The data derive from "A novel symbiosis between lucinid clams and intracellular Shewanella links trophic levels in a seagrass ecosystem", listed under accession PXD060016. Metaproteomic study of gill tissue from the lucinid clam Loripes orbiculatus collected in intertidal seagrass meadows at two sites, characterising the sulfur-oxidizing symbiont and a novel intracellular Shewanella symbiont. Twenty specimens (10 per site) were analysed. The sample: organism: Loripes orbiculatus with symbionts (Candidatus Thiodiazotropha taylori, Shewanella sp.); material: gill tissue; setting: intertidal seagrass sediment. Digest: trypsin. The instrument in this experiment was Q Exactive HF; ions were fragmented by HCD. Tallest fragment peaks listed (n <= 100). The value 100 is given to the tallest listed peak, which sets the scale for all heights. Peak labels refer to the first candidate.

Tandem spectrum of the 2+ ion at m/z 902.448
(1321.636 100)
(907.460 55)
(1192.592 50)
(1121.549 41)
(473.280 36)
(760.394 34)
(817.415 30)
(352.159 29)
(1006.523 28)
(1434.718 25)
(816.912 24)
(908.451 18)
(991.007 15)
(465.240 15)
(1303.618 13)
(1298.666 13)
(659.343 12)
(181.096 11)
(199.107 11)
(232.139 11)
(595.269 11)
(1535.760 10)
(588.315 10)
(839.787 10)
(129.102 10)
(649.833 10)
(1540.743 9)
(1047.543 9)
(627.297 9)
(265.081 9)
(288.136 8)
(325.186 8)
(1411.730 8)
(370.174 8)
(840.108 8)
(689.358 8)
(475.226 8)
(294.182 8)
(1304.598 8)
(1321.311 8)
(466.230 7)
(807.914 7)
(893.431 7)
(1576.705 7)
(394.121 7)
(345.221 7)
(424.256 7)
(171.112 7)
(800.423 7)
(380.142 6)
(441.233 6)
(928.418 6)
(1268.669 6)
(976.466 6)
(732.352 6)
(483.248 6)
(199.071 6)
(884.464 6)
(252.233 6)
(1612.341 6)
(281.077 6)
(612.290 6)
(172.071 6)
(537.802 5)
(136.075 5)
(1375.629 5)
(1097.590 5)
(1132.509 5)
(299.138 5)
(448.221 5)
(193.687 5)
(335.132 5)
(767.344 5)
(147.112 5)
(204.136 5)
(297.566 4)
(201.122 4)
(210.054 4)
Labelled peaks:
  232.14 y2 +GR
  345.22 y3 +I
  473.28 y5 +GA
  588.32 y6 +D
  659.34 y7 +A
  760.39 y8 +T
  907.46 y9 +F
  1006.52 y10 +V
  1121.55 y11 +D
  1192.59 y12 +A
  1321.64 y13 +E
  1434.72 y14 +I
  1535.76 y15 +T
  816.91 y16^2+ +P
  172.07 b2 +GN
  370.17 b4 +PT
  483.25 b5 +I
  612.29 b6 +E
  1303.62 y13-H2O
  1304.60 y13-NH3
  807.91 y16-H2O^2+
  352.16 b4-H2O
  465.24 b5-H2O
  466.23 b5-NH3
  595.27 b6-NH3
  893.43 precursor-H2O^2+
  171.11 int. IG
  181.10 int. PT-H2O
  199.11 int. PT
  441.23 int. PTIE
  627.30 int. PTIEAD
  817.42 y16^2+ isotope
Plausible peptides:
1. GNPTIEADVFTADGAIGR	0.99
Cleavages seen: 14 of 17
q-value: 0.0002
Precursor neutral mass: 1802.881 Da